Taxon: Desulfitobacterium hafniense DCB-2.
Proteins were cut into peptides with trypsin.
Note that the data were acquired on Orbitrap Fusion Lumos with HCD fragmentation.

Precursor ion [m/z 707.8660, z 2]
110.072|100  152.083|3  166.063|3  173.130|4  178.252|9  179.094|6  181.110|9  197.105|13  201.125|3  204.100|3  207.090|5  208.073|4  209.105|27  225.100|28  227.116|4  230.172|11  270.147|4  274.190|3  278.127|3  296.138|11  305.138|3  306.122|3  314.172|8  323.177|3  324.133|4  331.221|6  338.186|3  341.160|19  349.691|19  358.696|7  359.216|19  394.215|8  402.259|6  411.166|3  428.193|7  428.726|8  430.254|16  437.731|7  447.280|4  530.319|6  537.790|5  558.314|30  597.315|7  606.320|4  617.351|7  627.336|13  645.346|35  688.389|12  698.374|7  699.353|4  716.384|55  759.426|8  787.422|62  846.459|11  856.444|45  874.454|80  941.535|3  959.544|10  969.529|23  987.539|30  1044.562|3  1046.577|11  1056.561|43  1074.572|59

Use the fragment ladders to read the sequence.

The precursor at m/z 707.8660 with charge 2+ has a neutral mass of 1413.717 Da.

Series: y; read from: C-terminus; start: water plus a proton (19.018):
y2 204.100: +185.082 = a gap that may be A + N, or G + Q (this step gives no order)
y3 341.160: +137.060 = H
y4 428.193: +87.033 = S
y 699.353: +271.160 = a gap that this step does not resolve
Last y -> MH+ (whole peptide): 715.37 = a gap that this step does not resolve

Starting from a proton (1.007), the b series reads from the N-terminus:
b1 359.216: +358.209 = E with the terminal +229.16
b2 430.254: +71.038 = A
b3 558.314: +128.060 = Q
b4 645.346: +87.032 = S
b5 716.384: +71.038 = A
b6 787.422: +71.038 = A
b7 874.454: +87.032 = S
b8 987.539: +113.085 = L/I
b9 1074.572: +87.033 = S
Last b ion to MH+ minus water: 322.14 = a gap that this step does not resolve

Putting the steps together: [+229.1629]-EAQSAASLSH[185.082]. This is not a full sequence. I and L are not distinguished.

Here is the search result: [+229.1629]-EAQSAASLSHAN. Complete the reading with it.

185.082 Da is AN, whose residues add up to 185.080.
Calculated mass 1413.705 Da; observed 1413.717 Da.

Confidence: 99%
Explained peaks: 110.072 (immonium H); 173.130 (internal SL-CO); 181.110 (internal HA-CO); 197.105 (internal SH-CO); 201.125 (internal SL); 204.100 (y2); 207.090 (internal SH-H2O); 209.105 (internal HA); 225.100 (internal SH); 230.172 (whole tag); 278.127 (internal SHA-H2O); 296.138 (internal SHA); 324.133 (y3-NH3); 331.221 (a1); 338.186 (internal LSH); 341.160 (y3); 359.216 (b1); 402.259 (a2); 411.166 (y4-NH3); 428.193 (y4); 430.254 (b2); 530.319 (a3); 558.314 (b3); 597.315 (b10-H2O²⁺); 606.320 (b10²⁺); 617.351 (a4); 627.336 (b4-H2O); 645.346 (b4); 688.389 (a5); 698.374 (b5-H2O); 699.353 (y7); 716.384 (b5); 759.426 (a6); 787.422 (b6); 846.459 (a7); 856.444 (b7-H2O); 874.454 (b7); 959.544 (a8); 969.529 (b8-H2O); 987.539 (b8); 1046.577 (a9); 1056.561 (b9-H2O); 1074.572 (b9)